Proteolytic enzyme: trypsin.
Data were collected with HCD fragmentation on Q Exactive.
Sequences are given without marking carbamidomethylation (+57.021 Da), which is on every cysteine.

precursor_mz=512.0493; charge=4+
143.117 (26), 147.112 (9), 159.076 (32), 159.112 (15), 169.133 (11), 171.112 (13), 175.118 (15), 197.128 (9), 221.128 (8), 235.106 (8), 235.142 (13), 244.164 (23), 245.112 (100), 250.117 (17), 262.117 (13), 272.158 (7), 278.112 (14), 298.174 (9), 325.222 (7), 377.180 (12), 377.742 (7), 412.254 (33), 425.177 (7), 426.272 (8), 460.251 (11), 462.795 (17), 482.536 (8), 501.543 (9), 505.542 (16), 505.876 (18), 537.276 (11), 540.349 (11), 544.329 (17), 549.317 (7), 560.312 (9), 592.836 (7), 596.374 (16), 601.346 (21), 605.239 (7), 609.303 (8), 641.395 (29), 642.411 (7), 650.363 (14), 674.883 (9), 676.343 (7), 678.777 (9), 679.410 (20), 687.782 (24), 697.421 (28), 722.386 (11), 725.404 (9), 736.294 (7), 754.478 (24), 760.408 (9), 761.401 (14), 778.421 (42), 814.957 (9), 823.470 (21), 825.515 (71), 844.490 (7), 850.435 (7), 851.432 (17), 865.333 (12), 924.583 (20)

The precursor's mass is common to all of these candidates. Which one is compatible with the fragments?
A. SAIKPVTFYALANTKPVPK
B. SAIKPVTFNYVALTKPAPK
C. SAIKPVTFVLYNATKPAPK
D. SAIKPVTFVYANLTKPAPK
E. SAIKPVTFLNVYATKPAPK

(B)
Per candidate, the matched b and y ions number 12 for A, 21 for B, 15 for C, 17 for D and 15 for E.

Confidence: 99%
Peak annotations: y8 (825.515); y4 (412.254); b2 (159.076); y6 (641.395); b7 (697.421); internal VA-CO (143.117); y7 (754.478); y2 (244.164); y15²⁺ (823.470); y11²⁺ (601.346); y9 (924.583); b7-H2O (679.410); y9²⁺ (462.795); internal NY-CO (250.117); y10²⁺ (544.329); b6 (596.374); internal NY (278.112); internal VA (171.112); internal FN (262.117); internal NYV (377.180); internal PV-CO (169.133); y5 (540.349); internal PV (197.128); y15-NH3²⁺ (814.957); y1 (147.112); y13²⁺ (725.404); y12²⁺ (674.883); y3-NH3 (298.174); internal KPVT (426.272); b3 (272.158); y15³⁺ (549.317); y11-NH3²⁺ (592.836); internal KPV (325.222); internal FNY (425.177); b8 (844.490); y7²⁺ (377.742)